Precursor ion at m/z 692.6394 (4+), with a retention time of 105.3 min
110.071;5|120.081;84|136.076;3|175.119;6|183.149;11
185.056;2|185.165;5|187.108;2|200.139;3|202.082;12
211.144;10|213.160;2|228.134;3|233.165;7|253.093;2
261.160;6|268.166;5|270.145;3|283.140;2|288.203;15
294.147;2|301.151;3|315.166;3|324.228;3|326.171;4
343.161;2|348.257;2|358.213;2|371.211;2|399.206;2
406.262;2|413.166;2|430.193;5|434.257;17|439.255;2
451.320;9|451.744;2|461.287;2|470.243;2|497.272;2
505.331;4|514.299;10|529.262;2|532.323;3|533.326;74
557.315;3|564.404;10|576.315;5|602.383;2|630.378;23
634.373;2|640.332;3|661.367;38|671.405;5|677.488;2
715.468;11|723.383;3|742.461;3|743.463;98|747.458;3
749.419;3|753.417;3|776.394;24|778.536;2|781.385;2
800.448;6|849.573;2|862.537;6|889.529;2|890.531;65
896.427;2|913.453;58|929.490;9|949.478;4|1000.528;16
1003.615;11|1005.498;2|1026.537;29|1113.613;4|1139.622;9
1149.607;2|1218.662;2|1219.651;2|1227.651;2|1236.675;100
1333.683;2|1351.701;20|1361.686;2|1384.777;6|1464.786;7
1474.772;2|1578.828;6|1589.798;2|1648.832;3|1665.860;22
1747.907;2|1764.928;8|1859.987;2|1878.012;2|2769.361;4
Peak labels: y_1 (175.119), y_2 (288.203), y_4 (514.299), y_5 (661.367), y_6 (776.394), y_7 (913.453), y_8 (1026.537), y_9 (1139.622), y_10 (1236.675), y_11 (1351.701), y_12 (1464.786), y_13 (1578.828), y_14 (1665.860), y_15 (1764.928), y_16 (1878.012), b_1 (434.257), b_2 (533.326), b_3 (630.378), b_4 (743.463), b_5 (890.531), b_6 (1003.615), y_4-NH3 (497.272), y_7-NH3 (896.427), y_10-H2O (1218.662), y_10-NH3 (1219.651), y_11-H2O (1333.683), y_14-NH3 (1648.832), y_15-NH3 (1747.907), y_16-H2O (1859.987), a_1 (406.262), a_2 (505.331), a_3 (602.383), a_4 (715.468), a_5 (862.537), int(PI-CO) (183.149), int(LV-CO) (185.165), int(VS) (187.108), int(NL-CO) (200.139), int(SN) (202.082), int(PI) (211.144), int(LV) (213.160), int(NL) (228.134), int(IF-CO) (233.165), int(HD) (253.093), int(IF) (261.160), int(VSN-H2O) (283.140), int(VSN) (301.151), int(SNL) (315.166), int(PLL) (324.228), int(LDP) (326.171), int(NLD) (343.161), int(PIF) (358.213), int(SNLD) (430.193), int(LDPL) (439.255), int(PLLH) (461.287), int(PLLHD) (576.315), int(PLLHDF) (723.383), Imm-H (110.071), Imm-F (120.081)
Peptide: [+304.2071]-EVPIFLVSNLDPLLHDFPELR (secure, 99%)
Formula: C124[13C]7H204N28[15N]2O35
Precursor error: +0.1 ppm
Share of listed intensity explained: 86%
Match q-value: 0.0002
Protein: Immunity-related GTPase family M protein (Irgm, Q6AYC2)
Protein positions: 227-247
Neutral mass: 2766.528 Da
Order not fixed by the main ion series: P18-E19

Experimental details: Organism(s): Rattus norvegicus. Recorded for this sample: material: hippocampus; time: aged (70 weeks old at start); tmt mix: ethanol gavage and water gavage rats; fraction: 7. Protein digestion was performed with trypsin. Analysis was carried out on Q Exactive HF.